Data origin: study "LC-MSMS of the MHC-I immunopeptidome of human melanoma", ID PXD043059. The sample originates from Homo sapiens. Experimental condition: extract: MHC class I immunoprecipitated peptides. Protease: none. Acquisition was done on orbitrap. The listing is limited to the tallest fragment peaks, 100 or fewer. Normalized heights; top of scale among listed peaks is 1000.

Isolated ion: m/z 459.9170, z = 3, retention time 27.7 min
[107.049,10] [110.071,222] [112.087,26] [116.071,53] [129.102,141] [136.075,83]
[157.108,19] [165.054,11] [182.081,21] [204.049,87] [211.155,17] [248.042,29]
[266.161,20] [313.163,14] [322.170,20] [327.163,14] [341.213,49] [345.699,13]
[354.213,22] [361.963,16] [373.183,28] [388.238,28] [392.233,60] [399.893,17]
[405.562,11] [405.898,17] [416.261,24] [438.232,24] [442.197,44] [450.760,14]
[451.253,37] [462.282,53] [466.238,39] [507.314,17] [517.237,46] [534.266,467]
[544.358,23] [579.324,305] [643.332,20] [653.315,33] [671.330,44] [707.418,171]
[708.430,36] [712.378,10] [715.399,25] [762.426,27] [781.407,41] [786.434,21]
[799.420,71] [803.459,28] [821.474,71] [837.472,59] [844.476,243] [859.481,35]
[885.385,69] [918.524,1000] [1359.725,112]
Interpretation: RVYDHKLRQY, probability 0.99
Mods: none
Theoretical neutral mass: 1376.7313 Da
Bond coverage: 5 of 9
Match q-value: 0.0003
From protein: Dual specificity tyrosine-phosphorylation-regulated kinase 3 (DYRK3, O43781)
Protein positions: 225-234
Species: Homo sapiens
Precursor neutral mass: 1376.729 Da
Fragment ions:
H immonium: 110.071
R-NH3 immonium: 112.087
Y immonium: 136.075
y_1: 182.081
int(HK): 266.161
b_5-H2O²⁺: 327.163
y_5-NH3²⁺: 345.699
y_5²⁺: 354.213
y_3: 466.238
b_4-NH3: 517.237
b_4: 534.266
y_4: 579.324
a_5: 643.332
b_5-H2O: 653.315
b_5: 671.330
y_5: 707.418
b_6-H2O: 781.407
b_6: 799.420
y_6: 844.476